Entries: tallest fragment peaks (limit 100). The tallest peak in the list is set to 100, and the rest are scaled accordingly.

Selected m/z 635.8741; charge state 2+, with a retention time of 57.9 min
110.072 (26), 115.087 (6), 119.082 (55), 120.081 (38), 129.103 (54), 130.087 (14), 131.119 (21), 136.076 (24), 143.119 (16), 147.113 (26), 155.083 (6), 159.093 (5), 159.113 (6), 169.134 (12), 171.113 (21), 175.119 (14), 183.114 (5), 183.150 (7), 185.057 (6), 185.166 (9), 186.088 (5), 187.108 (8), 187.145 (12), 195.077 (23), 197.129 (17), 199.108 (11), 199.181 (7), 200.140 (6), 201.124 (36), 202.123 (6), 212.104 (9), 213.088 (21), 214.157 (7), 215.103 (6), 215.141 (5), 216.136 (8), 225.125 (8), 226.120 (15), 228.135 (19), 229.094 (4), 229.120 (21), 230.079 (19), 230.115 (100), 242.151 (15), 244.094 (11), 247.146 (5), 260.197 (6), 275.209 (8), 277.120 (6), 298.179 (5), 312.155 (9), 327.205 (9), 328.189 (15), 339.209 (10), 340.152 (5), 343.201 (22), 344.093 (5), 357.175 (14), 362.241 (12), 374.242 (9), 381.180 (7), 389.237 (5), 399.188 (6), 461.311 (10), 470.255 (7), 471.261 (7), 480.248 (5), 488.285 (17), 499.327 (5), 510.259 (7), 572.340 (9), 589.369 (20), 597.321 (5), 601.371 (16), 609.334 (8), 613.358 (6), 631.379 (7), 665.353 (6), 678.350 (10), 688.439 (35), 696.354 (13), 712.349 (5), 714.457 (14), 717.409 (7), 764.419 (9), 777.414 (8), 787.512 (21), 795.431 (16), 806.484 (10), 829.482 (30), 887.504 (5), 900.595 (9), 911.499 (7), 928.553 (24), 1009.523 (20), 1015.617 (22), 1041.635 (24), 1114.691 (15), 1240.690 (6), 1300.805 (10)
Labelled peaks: y1-H2O at 129.103, y1-NH3 at 130.087, y1 at 147.113, a2 at 202.123, b2-H2O at 212.104, b2-NH3 at 213.088, b2 at 230.115, y2 at 260.197, internal LVD at 328.189, b3 at 343.201, y3 at 374.242, y4-NH3 at 471.261, y4 at 488.285, y5 at 601.371, y6 at 714.457, y7 at 829.482, y8 at 928.553, y9 at 1041.635
Ranking: {"TQLVDILNNLK": "confident"}
Calculated monoisotopic mass: 1269.7293 Da; Error: +3.5 ppm; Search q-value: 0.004; Precursor neutral mass: 1269.734 Da
Probably mixed in: VPTPNVSVVDLVVQVSKK, charge 3, m/z 636.71; its peaks: b2 at 197.129, y2 at 275.209, b3 at 298.179, y3 at 362.241, y4 at 461.311, y5 at 589.369, y6 at 688.439, y7 at 787.512, y8 at 900.595, y9 at 1015.617, y10 at 1114.691

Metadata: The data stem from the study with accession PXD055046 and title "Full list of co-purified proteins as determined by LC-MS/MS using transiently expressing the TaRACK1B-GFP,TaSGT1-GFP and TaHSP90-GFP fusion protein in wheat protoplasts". In terms of species, the sample is from Triticum aestivum. Experimental condition: material: protoplasts; genotype: transient expression of TaSGT1-GFP; treatment: bait TaSGT1-GFP; time: 16 h after transfection; extract: immunoprecipitation eluate. The proteins underwent trypsin digestion. These are HCD spectra.